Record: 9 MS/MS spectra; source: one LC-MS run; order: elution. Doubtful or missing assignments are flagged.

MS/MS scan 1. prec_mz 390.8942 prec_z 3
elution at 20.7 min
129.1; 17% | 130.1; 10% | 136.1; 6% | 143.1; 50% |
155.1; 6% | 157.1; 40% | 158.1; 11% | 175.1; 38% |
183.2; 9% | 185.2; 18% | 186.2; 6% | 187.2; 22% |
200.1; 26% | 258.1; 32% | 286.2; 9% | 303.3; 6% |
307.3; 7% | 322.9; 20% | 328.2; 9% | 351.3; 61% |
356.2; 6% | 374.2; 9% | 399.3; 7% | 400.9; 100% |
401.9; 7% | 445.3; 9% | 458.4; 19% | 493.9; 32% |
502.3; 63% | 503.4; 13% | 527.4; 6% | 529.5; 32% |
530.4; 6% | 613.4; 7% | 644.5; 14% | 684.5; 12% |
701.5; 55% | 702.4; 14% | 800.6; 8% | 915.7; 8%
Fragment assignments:
- y1 +R, 175.1
- y2 +Q, 303.3
- y3 +A, 374.2
- y4 +A, 445.3
- y5 +G, 502.3
- y6 +K(me), 644.5
- y6++, 322.9
- y7 +G, 701.5
- y7++, 351.3
- y8 +V, 800.6
- y8++, 400.9
- y9 +D, 915.7
- y9++, 458.4
- y10++ +A, 493.9
- y11++ +A, 529.5
- b2 +LA, 185.2
- b6, 527.4
- b9++ +K(me)GA, 399.3
- y2-NH3, 286.2
- y3-H2O, 356.2
- y7-NH3, 684.5
- y1-H2O or a2, 157.1
- y5 isotope, 503.4
- y7 isotope, 702.4
Peptide candidates:
* LAADVGK(me)GAAQR | fairly confident
Modified residues: methylation on K7 | Molecular formula: C49H87N17O16 | Monoisotopic mass: 1169.6517 Da | Precursor error: +7.8 ppm | Intensity explained: 72% | Organism: Homo sapiens

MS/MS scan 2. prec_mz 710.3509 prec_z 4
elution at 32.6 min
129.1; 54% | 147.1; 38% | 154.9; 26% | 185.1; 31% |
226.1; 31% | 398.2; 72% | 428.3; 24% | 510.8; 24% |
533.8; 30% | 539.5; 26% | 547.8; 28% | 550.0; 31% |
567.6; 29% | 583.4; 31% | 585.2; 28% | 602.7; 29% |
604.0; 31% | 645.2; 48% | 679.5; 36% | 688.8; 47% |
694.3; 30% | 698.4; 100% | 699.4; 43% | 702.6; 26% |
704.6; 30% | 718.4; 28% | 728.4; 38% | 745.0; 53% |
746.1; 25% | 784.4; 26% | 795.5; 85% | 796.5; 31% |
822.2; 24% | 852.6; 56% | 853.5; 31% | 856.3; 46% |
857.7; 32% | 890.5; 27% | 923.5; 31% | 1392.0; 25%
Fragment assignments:
- y1 +K, 147.1
- y6, 585.2
- y7 +P(ox), 698.4
- y8 +P, 795.5
- y8++, 398.2
- y9 +G, 852.6
- y10 +A, 923.5
- y11++ +P, 510.8
- y12++ +G, 539.5
- y16, 1392.0
- y17++ +P, 745.0
- b2 +GA, 129.1
- b5 +P(ox)GE, 428.3
- b10, 856.3
- b12++ +PP(ox), 533.8
- y7 isotope, 699.4
- y8 isotope, 796.5
- y9 isotope, 853.5
Peptide candidates:
* GAP(ox)GEKGEGGPP(ox)GVAGPP(ox)GGSGPAGPP(ox)GPQGVK | doubtful

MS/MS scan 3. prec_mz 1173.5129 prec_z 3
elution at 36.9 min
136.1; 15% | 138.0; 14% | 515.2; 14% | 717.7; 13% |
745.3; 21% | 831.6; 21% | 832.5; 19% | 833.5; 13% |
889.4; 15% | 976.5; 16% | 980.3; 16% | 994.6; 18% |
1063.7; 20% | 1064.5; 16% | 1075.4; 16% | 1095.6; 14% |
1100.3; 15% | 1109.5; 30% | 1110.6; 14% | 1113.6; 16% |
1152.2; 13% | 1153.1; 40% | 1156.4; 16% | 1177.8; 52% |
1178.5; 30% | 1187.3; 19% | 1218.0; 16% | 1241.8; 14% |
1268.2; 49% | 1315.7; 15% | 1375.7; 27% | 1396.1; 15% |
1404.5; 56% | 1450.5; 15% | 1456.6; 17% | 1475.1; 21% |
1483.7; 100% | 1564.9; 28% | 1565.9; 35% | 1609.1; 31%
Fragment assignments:
- y8, 745.3
- y11 +GSS, 976.5
- y12 +S, 1063.7
- y13 +N, 1177.8
- y15 +SW, 1450.5
- y23++, 1109.5
- y24++ +S, 1153.1
- y25++ +E, 1218.0
- y26++ +T, 1268.2
- y29++ +GSE, 1404.5
- y31++ +GT, 1483.7
- y33++ +SY, 1609.1
- imm Y, 136.1
- y12 isotope, 1064.5
Peptide candidates:
* GGSTSYGTGSETESPRN(deam)PSSAGSWNSGSSGPGSTGNR | tentative
* GGSTSYGTGSETESPRNPSSAGSWN(deam)SGSSGPGSTGNR | doubtful

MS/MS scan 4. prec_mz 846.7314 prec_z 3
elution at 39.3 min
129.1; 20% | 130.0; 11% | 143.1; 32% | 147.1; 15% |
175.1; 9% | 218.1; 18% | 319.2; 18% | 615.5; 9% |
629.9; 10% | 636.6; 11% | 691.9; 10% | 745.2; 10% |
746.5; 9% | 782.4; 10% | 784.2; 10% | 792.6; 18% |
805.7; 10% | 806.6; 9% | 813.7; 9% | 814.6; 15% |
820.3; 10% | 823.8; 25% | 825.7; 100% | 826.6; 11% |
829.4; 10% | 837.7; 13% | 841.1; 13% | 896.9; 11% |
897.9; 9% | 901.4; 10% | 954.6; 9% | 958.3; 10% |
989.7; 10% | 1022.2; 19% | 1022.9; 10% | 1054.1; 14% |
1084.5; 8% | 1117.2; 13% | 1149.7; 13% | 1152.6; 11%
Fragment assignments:
- y1 +K, 147.1
- y2 +A, 218.1
- y3 +T, 319.2
- y7, 746.5
- y18++, 1084.5
- b6, 745.2
- b7 +R, 901.4
- b10++ +LED, 629.9
- b13++ +EEE, 823.8
- b14++ +M(ox), 896.9
- b16++ +NA, 989.7
- b17++ +E, 1054.1
- y1-H2O, 129.1
Peptide candidates:
* VK(me)EMNERLEDEEEM(ox)NAELTAK | leaning
* VKE(me)MNERLEDEEEM(ox)NAELTAK | doubtful

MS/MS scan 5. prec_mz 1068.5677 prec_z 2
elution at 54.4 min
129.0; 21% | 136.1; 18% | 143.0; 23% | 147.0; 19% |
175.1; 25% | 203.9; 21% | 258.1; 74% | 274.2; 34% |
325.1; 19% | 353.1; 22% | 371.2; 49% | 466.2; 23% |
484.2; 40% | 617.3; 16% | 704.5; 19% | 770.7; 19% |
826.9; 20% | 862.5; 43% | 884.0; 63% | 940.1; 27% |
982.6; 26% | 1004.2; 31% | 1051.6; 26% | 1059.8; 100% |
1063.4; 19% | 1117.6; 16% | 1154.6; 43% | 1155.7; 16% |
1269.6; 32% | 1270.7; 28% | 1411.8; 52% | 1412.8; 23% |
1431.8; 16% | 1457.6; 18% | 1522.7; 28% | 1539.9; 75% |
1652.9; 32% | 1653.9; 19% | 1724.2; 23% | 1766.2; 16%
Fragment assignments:
- y1 +R, 175.1
- y2 +V, 274.2
- y5 +LTE, 617.3
- y6 +S, 704.5
- y8 +SA, 862.5
- y10 +YE, 1154.6
- y11 +D, 1269.6
- y12 +K(me), 1411.8
- y13 +Q, 1539.9
- y13++, 770.7
- y14 +L, 1652.9
- y14++, 826.9
- y15++ +L, 884.0
- y16++ +I, 940.1
- y17++ +Q, 1004.2
- b2 +EQ, 258.1
- b3 +I, 371.2
- b4 +L, 484.2
- b8, 982.6
- y13-NH3, 1522.7
- b3-H2O, 353.1
- b4-H2O, 466.2
- a9, 1117.6
- p-H2O++, 1059.8
- imm Y, 136.1
- y10 isotope, 1155.7
- y11 isotope, 1270.7
- y12 isotope, 1412.8
- y14 isotope, 1653.9
Peptide candidates:
* EQILLQK(me)DYESASLTEVR | fairly confident
Modified residues: methylation on K7 | Molecular formula: C93H154N24O33 | Monoisotopic mass: 2135.1110 Da | Precursor error: +4.6 ppm | Intensity explained: 82% | Organism: Homo sapiens

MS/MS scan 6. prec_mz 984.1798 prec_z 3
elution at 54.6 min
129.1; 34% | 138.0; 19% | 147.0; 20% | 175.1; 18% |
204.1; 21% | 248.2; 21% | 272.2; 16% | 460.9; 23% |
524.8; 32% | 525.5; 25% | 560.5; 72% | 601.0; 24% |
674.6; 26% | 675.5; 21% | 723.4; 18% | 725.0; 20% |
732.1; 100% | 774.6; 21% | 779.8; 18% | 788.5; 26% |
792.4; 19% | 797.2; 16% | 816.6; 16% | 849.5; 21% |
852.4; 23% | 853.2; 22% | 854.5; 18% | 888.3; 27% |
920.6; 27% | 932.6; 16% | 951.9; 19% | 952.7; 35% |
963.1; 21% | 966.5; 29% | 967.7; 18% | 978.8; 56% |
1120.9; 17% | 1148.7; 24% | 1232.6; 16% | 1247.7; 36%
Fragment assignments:
- y1 +K, 147.0
- y2 +T, 248.2
- y6, 675.5
- y11, 1247.7
- y17++, 951.9
- y20++ +HQQ, 1148.7
- b7, 792.4
- b8 +Q, 920.6
- b8++, 460.9
- b9++ +Q, 524.8
- b10++ +A, 560.5
- b11 +L, 1232.6
- b12++ +D, 674.6
- b13++ +D, 732.1
- b14++ +L, 788.5
- b15++ +Q, 852.4
- b16++ +A, 888.3
- b17++ +E, 952.7
- y1-H2O, 129.1
Peptide candidates:
* KALQE(me)AHQQALDDLQAEEDKVNTLTK | tentative
* K(me)ALQEAHQQALDDLQAEEDKVNTLTK | doubtful

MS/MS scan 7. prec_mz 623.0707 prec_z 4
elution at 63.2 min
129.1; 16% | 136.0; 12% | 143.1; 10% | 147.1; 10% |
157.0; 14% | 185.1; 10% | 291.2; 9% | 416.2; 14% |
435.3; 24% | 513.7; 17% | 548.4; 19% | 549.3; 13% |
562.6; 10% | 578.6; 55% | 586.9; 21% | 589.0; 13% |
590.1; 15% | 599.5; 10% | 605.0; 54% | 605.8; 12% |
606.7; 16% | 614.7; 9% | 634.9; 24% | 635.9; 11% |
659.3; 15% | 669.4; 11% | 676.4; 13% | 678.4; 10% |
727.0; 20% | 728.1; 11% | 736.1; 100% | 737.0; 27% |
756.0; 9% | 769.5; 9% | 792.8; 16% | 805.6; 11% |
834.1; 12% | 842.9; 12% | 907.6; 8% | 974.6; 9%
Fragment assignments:
- y1 +K, 147.1
- y3 +SG, 291.2
- y5 +GS, 435.3
- y6 +L, 548.4
- y7 +Q, 676.4
- y8 +E, 805.6
- y18++, 974.6
- b6, 769.5
- b9++ +QEE, 578.6
- b10++ +I, 634.9
- b11++ +S, 678.4
- b12++ +D, 736.1
- b13++ +L, 792.8
- b14++ +T, 842.9
- b14+++, 562.6
- b15++ +E, 907.6
- b11-H2O++, 669.4
- b12-H2O++, 727.0
- b14-H2O++, 834.1
- a1 or y1-H2O, 129.1
Peptide candidates:
* RENK(me)NLQEEISDLTEQLGSSGK | leaning
* RE(me)NKNLQEEISDLTEQLGSSGK | doubtful
* R(me)ENKNLQEEISDLTEQLGSSGK | doubtful

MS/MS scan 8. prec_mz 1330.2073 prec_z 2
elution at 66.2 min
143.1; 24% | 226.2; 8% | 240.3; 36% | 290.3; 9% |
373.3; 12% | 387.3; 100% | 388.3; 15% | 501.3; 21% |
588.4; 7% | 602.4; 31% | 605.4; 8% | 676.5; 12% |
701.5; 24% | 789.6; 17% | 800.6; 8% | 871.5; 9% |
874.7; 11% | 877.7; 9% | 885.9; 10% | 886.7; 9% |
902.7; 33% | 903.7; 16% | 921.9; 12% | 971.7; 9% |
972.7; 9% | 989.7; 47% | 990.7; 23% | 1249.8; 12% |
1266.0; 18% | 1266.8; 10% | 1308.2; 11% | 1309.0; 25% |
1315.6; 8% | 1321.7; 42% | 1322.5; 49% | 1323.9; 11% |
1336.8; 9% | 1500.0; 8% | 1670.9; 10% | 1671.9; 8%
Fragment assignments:
- y2 +K(me)E, 290.3
- y3 +P, 387.3
- y4 +N, 501.3
- y5 +T, 602.4
- y6 +V, 701.5
- y7 +V, 800.6
- y8 +A, 871.5
- y12, 1323.9
- y15 +PYS, 1670.9
- b5, 605.4
- b6 +A, 676.5
- b7 +L, 789.6
- b8 +L, 902.7
- b9 +S, 989.7
- b11 +PY, 1249.8
- b12 +S, 1336.8
- b13 +Y, 1500.0
- b5-NH3, 588.4
- b9-H2O, 971.7
- a8, 874.7
- y9 or b9-NH3, 972.7
- p-H2O++, 1321.7
- y3 isotope, 388.3
- b8 isotope, 903.7
- b9 isotope, 990.7
- y15 isotope, 1671.9
Peptide candidates:
* RYTIAALLSPYSYSTTAVVTNPK(me)E | leaning
* RYTIAALLSPYSYSTTAVVTNPKE(me) | doubtful
Organism: Homo sapiens

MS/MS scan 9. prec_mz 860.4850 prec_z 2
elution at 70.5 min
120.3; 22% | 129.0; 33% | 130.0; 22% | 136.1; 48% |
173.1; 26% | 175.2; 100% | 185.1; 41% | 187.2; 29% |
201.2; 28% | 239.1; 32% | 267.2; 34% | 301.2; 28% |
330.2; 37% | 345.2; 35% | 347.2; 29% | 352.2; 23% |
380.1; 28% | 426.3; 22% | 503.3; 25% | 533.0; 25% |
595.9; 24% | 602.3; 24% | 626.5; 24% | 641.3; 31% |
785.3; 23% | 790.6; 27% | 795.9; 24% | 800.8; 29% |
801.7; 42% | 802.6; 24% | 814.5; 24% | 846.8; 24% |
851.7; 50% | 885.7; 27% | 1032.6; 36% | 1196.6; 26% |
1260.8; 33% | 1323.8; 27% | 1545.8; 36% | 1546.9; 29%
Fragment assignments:
- y1 +R, 175.2
- y3 +GD, 347.2
- y6 +AAI, 602.3
- y8 +VI, 814.5
- y9 +A, 885.7
- y10 +F, 1032.6
- y12 +QY, 1323.8
- b1 +(fo)-R, 185.1
- b8++, 503.3
- b11 +IAA, 1260.8
- b14 +IGD, 1545.8
- y3-NH3, 330.2
- b2-NH3, 267.2
- b3-NH3, 380.1
- p-H2O++, 851.7
- imm F, 120.3
- imm Y, 136.1
- b14 isotope, 1546.9
Peptide candidates:
* (fo)-RVIQYFAVIAAIGDR | leaning

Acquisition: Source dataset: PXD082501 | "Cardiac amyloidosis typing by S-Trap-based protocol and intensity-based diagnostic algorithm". Derived from Homo sapiens. The study proposes an S-Trap-based microproteomics workflow on laser-capture microdissected Congo-red-positive areas of endomyocardial biopsies, with an intensity-based scoring algorithm for amyloid typing. Mass spectrometry typing was compared with immunohistochemistry and clinical data in patients with cardiac amyloidosis and inconclusive immunohistochemistry or atypical phenotype. Sample conditions: material: endomyocardial biopsy, amyloid-rich microdissected area; clinical group: cardiac amyloidosis; extract: S-Trap tryptic digest. For digestion, trypsin was used. Note that the data were acquired on Orbitrap Fusion with HCD fragmentation. Low-resolution MS/MS; allow 0.5 m/z on fragment masses.